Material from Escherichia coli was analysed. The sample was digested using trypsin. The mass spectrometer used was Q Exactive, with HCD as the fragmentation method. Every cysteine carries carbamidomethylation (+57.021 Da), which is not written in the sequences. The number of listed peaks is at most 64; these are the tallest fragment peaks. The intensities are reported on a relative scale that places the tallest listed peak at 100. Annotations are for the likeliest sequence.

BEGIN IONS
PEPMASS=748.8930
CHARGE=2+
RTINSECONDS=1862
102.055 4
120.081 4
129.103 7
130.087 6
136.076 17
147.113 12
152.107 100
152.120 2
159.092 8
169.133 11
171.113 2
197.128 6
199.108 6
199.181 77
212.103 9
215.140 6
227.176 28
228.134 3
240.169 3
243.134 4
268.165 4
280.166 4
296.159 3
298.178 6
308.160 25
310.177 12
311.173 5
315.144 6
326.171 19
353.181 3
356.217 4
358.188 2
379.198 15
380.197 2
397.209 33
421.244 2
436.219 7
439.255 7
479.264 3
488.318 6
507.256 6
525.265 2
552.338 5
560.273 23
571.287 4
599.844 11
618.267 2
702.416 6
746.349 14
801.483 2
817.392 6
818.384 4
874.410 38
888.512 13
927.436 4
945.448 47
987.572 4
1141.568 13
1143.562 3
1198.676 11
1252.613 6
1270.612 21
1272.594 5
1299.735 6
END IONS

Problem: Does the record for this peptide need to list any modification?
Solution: Modified: yes (crotonylation on K4).

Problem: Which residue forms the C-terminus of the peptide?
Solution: K (lysine).

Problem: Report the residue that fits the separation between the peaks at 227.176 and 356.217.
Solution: That is a gap of 129.041, so it matches glutamate (E) (residue mass 129.043).

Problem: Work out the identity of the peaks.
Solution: 199.18 a2 | 945.45 y8 | 874.41 y7 | 397.21 y3 | 227.18 b2 | 308.16 int. EK[+68.0262]-H2O | 560.27 y4 | 1270.61 y10 | 326.17 int. EK[+68.0262] | 136.08 imm Y | 379.20 y3-H2O | 746.35 y5 | 1141.57 y9 | 147.11 y1 | 310.18 y2 | 159.09 imm W | 439.26 int. IEK[+68.0262] | 129.10 y1-H2O | 215.14 int. IE-CO | 130.09 y1-NH3 | 817.39 y6 | 315.14 int. GAW | 552.34 b4 | 243.13 int. IE | 356.22 b3 | 102.06 imm E | 927.44 y8-H2O | 571.29 y9++ | 268.17 int. K[+68.0262]A | 240.17 int. K[+68.0262]A-CO | 421.24 int. IEK[+68.0262]-H2O

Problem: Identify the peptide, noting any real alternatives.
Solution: LIEK[+68.0262]AGAWYSYK (99%)
Likely also present: VPTPNVSVVDLTVR [z=2] - 197.13 b2 | 298.18 b3 | 488.32 y4 | 702.42 y6 | 801.48 y7 | 888.51 y8 | 1198.68 y11 | 1299.74 y12